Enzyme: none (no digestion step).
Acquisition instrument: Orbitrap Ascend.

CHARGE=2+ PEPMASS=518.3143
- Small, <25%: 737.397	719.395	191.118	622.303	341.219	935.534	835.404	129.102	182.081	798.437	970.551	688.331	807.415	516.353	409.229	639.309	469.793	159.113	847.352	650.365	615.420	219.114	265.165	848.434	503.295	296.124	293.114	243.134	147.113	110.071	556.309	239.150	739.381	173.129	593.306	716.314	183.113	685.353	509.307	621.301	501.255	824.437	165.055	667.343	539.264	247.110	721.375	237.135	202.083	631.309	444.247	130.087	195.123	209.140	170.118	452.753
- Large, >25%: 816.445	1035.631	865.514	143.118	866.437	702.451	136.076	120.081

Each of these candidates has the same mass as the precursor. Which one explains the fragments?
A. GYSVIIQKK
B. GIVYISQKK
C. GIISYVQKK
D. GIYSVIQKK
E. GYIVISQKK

Answer: D
Compare the matched b and y ions: 2 for A, 2 for B, 2 for C, 5 for D and 2 for E.

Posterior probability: 98%
Peak identities:
129.102	y1-H2O
130.087	y1-NH3
136.076	imm. Y
143.118	a2
147.113	y1
341.219	internal VIQ
509.307	p-H2O(2+)
516.353	y4
615.420	y5
702.451	y6
865.514	y7